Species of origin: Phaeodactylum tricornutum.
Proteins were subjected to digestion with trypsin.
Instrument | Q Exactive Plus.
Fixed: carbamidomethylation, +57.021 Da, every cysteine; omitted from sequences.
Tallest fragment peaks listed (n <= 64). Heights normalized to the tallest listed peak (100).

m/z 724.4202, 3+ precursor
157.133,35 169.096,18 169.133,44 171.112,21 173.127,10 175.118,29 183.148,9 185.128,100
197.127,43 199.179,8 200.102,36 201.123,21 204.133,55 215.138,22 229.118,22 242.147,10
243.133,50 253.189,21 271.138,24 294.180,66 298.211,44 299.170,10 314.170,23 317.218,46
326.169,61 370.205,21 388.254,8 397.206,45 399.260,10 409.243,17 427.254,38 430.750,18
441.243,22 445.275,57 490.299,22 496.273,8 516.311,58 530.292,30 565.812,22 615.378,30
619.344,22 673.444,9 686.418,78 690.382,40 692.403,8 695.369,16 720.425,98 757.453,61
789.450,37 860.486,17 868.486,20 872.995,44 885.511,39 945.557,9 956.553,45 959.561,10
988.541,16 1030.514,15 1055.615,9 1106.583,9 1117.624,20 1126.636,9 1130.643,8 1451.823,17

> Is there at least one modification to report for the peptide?
No, there is none to report.

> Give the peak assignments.
b2 = 185.13 | b7 = 720.43 | y8 = 686.42 | PPV internal = 294.18 | y9 = 757.45 | PVE internal = 326.17 | y6 = 516.31 | y5 = 445.28 | y2 = 204.13 | LE internal = 243.13 | y3 = 317.22 | y11 = 956.55 | PVEA internal = 397.21 | b3 = 298.21 | PV-CO internal = 169.13 | y19++ = 873.00 | PV internal = 197.13 | y10 = 885.51 | b4 = 427.25 | AQ internal = 200.10 | a2 = 157.13 | y7 = 615.38 | AQA internal = 271.14 | ALE internal = 314.17 | VE internal = 229.12 | y14-H2O++ = 619.34 | LE-CO internal = 215.14 | PPVPV internal = 490.30 | AVAQ internal = 370.21 | AV internal = 171.11 | VE-CO internal = 201.12 | y10-NH3 = 868.49 | y16 = 1451.82 | b4-H2O = 409.24 | VAQ internal = 299.17 | a4 = 399.26 | AVA internal = 242.15 | y12 = 1055.62 | y4 = 388.25 | PVEAV internal = 496.27

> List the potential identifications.
IALEPPVPVEAVAQAAVAGALGK
Est. probability: 99%
Lower-ranked matches: n/a

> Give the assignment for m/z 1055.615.
At m/z 1055.615: y12, corresponding to the last 12 residues (VAQAAVAGALGK), charge 1+.

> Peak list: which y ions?
y2, y3, y4, y5, y6, y7, y8, y9, y10, y11, y12, y16 and y19.